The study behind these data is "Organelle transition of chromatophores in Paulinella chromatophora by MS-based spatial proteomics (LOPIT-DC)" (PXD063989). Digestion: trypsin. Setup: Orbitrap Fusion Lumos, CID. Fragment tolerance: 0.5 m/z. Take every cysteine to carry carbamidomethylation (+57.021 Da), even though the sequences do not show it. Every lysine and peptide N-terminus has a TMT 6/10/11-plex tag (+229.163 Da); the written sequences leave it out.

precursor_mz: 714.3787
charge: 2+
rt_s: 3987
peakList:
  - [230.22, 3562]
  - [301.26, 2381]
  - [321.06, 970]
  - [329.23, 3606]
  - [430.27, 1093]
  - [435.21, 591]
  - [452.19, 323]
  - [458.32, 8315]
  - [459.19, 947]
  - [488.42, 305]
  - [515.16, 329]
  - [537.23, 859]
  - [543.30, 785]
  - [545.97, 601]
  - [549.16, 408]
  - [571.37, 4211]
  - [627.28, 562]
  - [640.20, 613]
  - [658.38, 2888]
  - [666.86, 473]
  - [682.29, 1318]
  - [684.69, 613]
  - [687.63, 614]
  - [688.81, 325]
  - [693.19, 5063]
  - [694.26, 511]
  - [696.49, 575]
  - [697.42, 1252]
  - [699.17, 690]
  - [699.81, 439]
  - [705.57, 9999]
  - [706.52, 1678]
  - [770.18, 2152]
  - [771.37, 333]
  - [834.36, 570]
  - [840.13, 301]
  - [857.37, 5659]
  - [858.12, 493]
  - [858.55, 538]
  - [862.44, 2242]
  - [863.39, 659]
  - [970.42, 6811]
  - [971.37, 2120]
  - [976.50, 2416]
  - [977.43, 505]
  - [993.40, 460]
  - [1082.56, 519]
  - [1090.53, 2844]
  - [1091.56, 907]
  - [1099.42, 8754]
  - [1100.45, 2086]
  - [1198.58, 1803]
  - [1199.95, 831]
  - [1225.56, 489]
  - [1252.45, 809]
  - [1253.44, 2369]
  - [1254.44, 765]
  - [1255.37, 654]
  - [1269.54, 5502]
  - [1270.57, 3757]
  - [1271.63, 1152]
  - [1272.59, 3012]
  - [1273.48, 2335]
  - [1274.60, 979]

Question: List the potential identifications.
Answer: VEISGFNNYR [near certain, 99%]

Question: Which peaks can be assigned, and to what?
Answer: 452.19 y3, 770.18 y6, 857.37 y7, 970.42 y8, 1099.42 y9, 329.23 b1, 458.32 b2, 571.37 b3, 658.38 b4, 862.44 b6, 976.50 b7, 1090.53 b8, 321.06 y2-NH3, 435.21 y3-NH3, 549.16 y4-NH3, 1082.56 y9-NH3, 697.42 b5-H2O, 301.26 a1, 430.27 a2, 543.30 a3, 834.36 a6, 1225.56 a9, 705.57 parent-H2O++, 459.19 b2 13C, 771.37 y6 13C, 863.39 b6 13C, 971.37 y8 13C, 977.43 b7 13C, 1091.56 b8 13C, 1100.45 y9 13C